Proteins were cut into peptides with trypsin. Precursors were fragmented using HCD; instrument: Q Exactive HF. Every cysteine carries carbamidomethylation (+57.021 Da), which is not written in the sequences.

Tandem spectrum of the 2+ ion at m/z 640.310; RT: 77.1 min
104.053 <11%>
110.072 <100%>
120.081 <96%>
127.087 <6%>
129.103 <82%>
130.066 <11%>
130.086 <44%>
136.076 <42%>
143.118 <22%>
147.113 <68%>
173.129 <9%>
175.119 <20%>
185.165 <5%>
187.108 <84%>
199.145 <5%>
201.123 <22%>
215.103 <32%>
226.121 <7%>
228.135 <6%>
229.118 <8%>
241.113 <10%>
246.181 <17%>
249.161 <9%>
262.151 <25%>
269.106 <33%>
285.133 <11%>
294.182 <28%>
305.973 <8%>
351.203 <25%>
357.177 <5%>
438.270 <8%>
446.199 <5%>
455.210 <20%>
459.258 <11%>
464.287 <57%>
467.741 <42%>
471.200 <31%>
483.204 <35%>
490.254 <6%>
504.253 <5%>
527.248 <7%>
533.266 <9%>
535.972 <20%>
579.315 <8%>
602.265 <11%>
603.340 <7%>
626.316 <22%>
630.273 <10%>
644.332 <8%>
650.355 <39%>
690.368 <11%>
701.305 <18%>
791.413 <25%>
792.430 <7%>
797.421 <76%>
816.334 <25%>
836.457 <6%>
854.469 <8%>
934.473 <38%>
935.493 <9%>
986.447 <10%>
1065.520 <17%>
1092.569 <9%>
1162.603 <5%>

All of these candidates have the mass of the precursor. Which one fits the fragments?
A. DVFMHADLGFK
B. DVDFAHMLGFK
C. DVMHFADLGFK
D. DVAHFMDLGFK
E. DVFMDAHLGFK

DVMHFADLGFK, labeled C. In terms of matched b and y ions, the counts are 13 for A, 9 for B, 17 for C, 11 for D and 9 for E.

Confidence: high
Fragment assignments: H immonium at 110.072; F immonium at 120.081; a2 at 187.108; y1-H2O at 129.103; y7 at 797.421; y1 at 147.113; y4 at 464.287; y1-NH3 at 130.086; y8++ at 467.741; y6 at 650.355; y8 at 934.473; b4 at 483.204; internal-MH at 269.106; b2 at 215.103; internal-HFAD at 471.200; y2 at 294.182; b7 at 816.334; y3 at 351.203; internal-DL-CO at 201.123; a4 at 455.210; b6 at 701.305; y9 at 1065.520; M immonium at 104.053; internal-HF at 285.133; b5 at 630.273; b9 at 986.447; internal-MH-CO at 241.113; y9++ at 533.266; internal-DL at 229.118; y5 at 579.315; internal-ADLG at 357.177